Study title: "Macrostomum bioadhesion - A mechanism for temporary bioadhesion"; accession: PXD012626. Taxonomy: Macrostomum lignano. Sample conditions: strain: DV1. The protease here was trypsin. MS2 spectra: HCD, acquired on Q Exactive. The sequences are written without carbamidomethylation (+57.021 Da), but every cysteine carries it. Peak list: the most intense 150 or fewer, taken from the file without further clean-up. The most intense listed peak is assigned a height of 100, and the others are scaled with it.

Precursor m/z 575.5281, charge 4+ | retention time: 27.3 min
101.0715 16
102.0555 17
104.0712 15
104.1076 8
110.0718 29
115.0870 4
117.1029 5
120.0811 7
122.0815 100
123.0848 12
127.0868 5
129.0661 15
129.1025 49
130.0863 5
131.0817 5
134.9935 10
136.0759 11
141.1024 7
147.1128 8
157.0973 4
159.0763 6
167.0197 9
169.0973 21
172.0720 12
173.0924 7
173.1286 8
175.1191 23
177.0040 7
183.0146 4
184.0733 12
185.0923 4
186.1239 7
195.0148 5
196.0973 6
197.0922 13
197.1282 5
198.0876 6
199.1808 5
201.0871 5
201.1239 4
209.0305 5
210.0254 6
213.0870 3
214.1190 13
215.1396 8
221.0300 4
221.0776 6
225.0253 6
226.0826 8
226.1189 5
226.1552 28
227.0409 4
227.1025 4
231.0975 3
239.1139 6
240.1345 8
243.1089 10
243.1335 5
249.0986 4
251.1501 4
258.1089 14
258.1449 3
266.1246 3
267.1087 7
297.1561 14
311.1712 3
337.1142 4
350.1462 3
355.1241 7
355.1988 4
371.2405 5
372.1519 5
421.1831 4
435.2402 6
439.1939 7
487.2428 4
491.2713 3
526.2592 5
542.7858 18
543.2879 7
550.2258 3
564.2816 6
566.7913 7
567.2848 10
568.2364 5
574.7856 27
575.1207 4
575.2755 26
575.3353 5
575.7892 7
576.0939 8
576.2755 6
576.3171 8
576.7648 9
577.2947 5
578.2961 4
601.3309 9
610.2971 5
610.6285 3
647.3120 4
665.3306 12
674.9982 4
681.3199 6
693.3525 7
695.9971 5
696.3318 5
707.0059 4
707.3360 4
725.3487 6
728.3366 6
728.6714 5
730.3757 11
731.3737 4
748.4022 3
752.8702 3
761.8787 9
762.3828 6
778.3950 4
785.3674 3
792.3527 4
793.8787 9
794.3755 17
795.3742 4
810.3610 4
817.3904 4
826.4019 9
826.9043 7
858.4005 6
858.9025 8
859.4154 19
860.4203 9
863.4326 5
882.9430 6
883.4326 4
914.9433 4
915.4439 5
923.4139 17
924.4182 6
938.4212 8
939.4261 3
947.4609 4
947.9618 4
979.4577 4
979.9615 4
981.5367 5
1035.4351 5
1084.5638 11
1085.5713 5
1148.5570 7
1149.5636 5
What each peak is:
102.0555,immonium E
110.0718,immonium H
175.1191,y(1)
186.1239,a(2)
197.0922,b(2)-17
214.1190,b(2)
243.1089,internal NGA
258.1089,internal GAE
355.1988,internal EPK
371.2405,y(3)-64
372.1519,internal NGAE
435.2402,y(3)
439.1939,internal EHTA
526.2592,y(8)^2+
564.2816,y(4)
601.3309,y(5)-64
610.2971,y(15)^3+
610.6285,y(15)^3+ iso1
665.3306,y(5)
693.3525,y(12)-64^2+
695.9971,y(18)^3+
696.3318,y(18)^3+ iso1
725.3487,y(12)^2+
730.3757,y(6)-64
731.3737,y(6)-64 iso1
761.8787,y(13)-64^2+
762.3828,y(13)-64^2+ iso1
785.3674,y(13)-17^2+
793.8787,y(13)^2+
794.3755,y(6)
795.3742,y(6) iso1
826.4019,y(14)-64^2+
826.9043,y(14)-64^2+ iso1
858.4005,y(14)^2+
858.9025,y(14)^2+ iso1
859.4154,y(7)-64
860.4203,y(7)-64 iso1
882.9430,y(15)-64^2+
914.9433,y(15)^2+
915.4439,y(15)^2+ iso1
923.4139,y(7)
924.4182,y(7) iso1
947.4609,y(16)-64^2+
947.9618,y(16)-64^2+ iso1
979.4577,y(16)^2+
979.9615,y(16)^2+ iso1
1084.5638,y(9)-64
1085.5713,y(9)-64 iso1
1148.5570,y(9)
1149.5636,y(9) iso1
Best hit: VNGAEIEHTAEPKEETEIM[+15.9949]R (prob. 99%)
Precursor mass error: +1.5 ppm
Matched intensity: 33%
Bond coverage: 14 of 19
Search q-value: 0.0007
Residues the ladder does not order: V1-N2, G3-A4, T9-E11, I18-M19